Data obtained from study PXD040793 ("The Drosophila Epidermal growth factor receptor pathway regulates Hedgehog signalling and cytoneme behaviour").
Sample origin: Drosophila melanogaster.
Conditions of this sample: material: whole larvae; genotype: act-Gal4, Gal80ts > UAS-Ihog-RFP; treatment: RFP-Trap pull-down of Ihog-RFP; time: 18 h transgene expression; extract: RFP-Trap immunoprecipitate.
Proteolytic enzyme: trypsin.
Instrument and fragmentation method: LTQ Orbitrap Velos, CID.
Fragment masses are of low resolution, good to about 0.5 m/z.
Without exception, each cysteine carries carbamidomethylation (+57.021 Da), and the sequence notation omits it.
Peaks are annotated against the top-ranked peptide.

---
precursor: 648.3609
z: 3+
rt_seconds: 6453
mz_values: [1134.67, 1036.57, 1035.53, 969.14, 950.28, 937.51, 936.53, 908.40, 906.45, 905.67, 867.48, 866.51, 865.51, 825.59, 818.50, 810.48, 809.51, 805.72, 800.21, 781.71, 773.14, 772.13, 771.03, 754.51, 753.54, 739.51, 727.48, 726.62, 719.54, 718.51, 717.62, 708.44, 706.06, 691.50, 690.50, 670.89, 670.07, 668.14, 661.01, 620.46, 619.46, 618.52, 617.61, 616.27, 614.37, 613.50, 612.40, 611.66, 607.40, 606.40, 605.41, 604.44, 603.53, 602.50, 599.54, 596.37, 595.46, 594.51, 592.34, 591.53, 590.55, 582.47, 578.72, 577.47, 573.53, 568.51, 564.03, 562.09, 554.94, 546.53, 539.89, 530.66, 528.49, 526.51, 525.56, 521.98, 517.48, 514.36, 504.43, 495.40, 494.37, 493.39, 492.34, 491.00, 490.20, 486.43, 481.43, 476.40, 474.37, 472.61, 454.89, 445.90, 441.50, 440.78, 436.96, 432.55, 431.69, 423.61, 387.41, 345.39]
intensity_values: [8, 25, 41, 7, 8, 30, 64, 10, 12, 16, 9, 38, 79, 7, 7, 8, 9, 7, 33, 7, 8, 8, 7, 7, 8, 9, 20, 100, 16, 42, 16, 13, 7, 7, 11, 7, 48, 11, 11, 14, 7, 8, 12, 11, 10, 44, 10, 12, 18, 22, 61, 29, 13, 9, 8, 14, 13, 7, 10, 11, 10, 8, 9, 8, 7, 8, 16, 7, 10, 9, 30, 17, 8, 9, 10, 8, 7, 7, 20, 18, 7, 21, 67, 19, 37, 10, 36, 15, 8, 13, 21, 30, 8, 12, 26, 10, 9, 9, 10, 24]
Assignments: y3 345.39; b8-H2O 2+ 445.90; b8 2+ 454.89; y4 or b4 492.34; b9 2+ 504.43; b10 2+ 539.89; y5 605.41; y5 13C 606.40; b11 2+ 613.50; b12 2+ 670.07; b6 708.44; b13-H2O 2+ or y13-H2O 2+ 717.62; y6 718.51; y6 13C 719.54; y13 2+ or b13 2+ 726.62; b14 2+ 800.21; b7 809.51; y7 865.51; y7 13C 866.51; b8 908.40; y8 936.53; y8 13C 937.51; y9 1035.53; y9 13C 1036.57; y10 1134.67
Peptide candidates:
  HEKPDTTVVAFLIFPTK (prob. 0.99)
Precursor error: +2.3 ppm
Cleavages seen: 8 of 16
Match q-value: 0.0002
Organism: Drosophila melanogaster
Precursor neutral mass: 1942.061 Da
Residues whose order the peaks leave open: H1-T6, I13-F14, P15-K17